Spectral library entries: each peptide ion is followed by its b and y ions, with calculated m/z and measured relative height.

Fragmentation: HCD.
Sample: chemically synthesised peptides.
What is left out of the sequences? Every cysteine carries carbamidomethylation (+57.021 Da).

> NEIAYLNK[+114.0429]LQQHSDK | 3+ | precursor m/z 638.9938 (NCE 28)
147.113	40	y_1
244.093	549	b_2
262.140	20	y_2
349.172	80	y_3
357.177	220	b_3
428.214	40	b_4
486.231	100	y_4
549.289	40	y_8^2
606.310	170	y_9^2
614.289	80	y_5
662.852	260	y_10^2
704.361	30	b_6
742.348	130	y_6
744.384	430	y_11^2
779.902	999	y_12^2
836.444	789	y_13^2
855.432	160	y_7
884.934	20	b_14^2
900.966	60	y_14^2
1097.570	60	y_8
1211.613	110	y_9
1324.697	50	y_10
1487.760	10	y_11

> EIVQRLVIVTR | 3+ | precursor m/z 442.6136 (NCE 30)
175.119	160	y_1
243.134	40	b_2
276.167	90	y_2
375.235	260	y_3
428.790	180	y_7^2
488.319	509	y_4
492.819	549	y_8^2
542.353	999	y_9^2
587.388	110	y_5
598.896	60	y_10^2
700.472	50	y_6
739.446	10	b_6

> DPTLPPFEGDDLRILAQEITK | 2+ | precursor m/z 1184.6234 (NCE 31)
147.113	20	y_1
213.087	40	b_2
248.160	50	y_2
314.135	270	b_3
361.245	40	y_3
427.219	50	b_4
490.287	30	y_4
524.271	20	b_5
618.346	10	y_5
689.383	30	y_6
802.467	20	y_7
874.465	30	y_15^2
922.991	80	y_16^2
971.518	999	y_17^2
1028.060	50	y_18^2
1078.583	10	y_19^2
1127.110	220	y_20^2
1299.763	50	y_11
1471.812	40	y_13
1600.854	20	y_14
1747.922	20	y_15
1844.975	60	y_16
1942.028	190	y_17

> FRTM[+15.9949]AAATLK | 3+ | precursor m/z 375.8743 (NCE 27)
147.113	440	y_1
203.116	50	b_3^2
216.644	20	y_4^2
252.163	20	y_5^2
260.197	380	y_2
276.634	390	b_4^2
304.177	180	b_2
312.152	180	b_5^2
347.671	40	b_6^2
361.199	70	y_7^2
361.245	350	y_3
405.224	360	b_3
411.723	30	y_8^2
432.282	999	y_4
489.774	220	y_9^2
503.319	500	y_5
552.260	480	b_4
574.356	380	y_6
623.297	699	b_5
694.334	80	b_6
721.391	20	y_7
765.371	30	b_7
866.419	20	b_8

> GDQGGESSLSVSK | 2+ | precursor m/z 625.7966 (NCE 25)
147.113	60	y_1
173.056	200	b_2
234.145	430	y_2
301.114	230	b_3
333.213	110	y_3
358.136	160	b_4
415.157	40	b_5
420.245	290	y_4
533.329	100	y_5
539.772	480	y_11^2
544.200	80	b_6
597.286	40	y_12^2
620.361	200	y_6
631.232	30	b_7
707.393	509	y_7
718.264	20	b_8
831.348	40	b_9
836.436	180	y_8
893.457	410	y_9
918.380	20	b_10
950.479	999	y_10
1017.448	40	b_11
1078.537	30	y_11
1104.480	20	b_12